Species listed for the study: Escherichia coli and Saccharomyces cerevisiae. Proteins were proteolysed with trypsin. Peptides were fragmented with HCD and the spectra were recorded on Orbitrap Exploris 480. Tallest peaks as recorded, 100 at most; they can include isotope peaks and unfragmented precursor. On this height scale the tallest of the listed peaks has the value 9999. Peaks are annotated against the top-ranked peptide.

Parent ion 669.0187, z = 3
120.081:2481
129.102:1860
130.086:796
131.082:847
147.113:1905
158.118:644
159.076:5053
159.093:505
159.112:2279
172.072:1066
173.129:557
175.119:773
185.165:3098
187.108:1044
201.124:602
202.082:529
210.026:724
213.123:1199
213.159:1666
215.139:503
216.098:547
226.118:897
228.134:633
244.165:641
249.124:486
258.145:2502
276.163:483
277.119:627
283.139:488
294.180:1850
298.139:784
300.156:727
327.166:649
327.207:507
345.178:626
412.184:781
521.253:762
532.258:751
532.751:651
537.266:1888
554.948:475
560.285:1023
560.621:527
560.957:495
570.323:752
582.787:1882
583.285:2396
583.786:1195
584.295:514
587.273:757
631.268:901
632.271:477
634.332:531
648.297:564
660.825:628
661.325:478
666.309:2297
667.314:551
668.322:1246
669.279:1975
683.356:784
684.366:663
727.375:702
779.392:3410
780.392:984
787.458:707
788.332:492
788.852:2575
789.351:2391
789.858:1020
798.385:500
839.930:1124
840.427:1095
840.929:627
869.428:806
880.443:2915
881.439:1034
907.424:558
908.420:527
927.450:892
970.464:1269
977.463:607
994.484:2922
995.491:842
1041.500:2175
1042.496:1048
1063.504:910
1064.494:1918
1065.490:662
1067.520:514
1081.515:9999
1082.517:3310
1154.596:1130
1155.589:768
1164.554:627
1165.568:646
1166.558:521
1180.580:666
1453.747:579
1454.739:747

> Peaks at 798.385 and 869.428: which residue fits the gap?
Gap of 71.043 observed, consistent with residue mass 71.037 for alanine (A).

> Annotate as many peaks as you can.
175.119 = y(1) +R, 276.163 = y(2) +T, 683.356 = y(6), 798.385 = y(7) +D, 869.428 = y(8) +A, 970.464 = y(9) +T, 1041.500 = y(10) +A, 521.253 = y(10)^2+, 1154.596 = y(11) +I, 634.332 = y(12)^2+ +I, 1453.747 = y(14) +GE, 727.375 = y(14)^2+, 839.930 = y(16)^2+ +PQ, 560.285 = y(16)^3+, 213.159 = b(2) +VI, 327.207 = b(3) +N, 185.165 = a(2), 560.621 = y(16)^3+ iso1, 560.957 = y(16)^3+ iso2, 840.427 = y(16)^2+ iso1, 840.929 = y(16)^2+ iso2, 1042.496 = y(10) iso1, 1454.739 = y(14) iso1

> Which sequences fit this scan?
VINPQGEIIATADAHQATR (prob. 99%)
Probably co-isolated: TGVSNTLENEFK, 2+, precursor 669.83. Ions: 147.113 = y(1), 159.076 = b(2), 258.145 = b(3), 294.180 = y(2), 345.178 = b(4), 537.266 = y(4), 666.309 = y(5), 779.392 = y(6), 880.443 = y(7), 994.484 = y(8), 1081.515 = y(9), 1180.580 = y(10)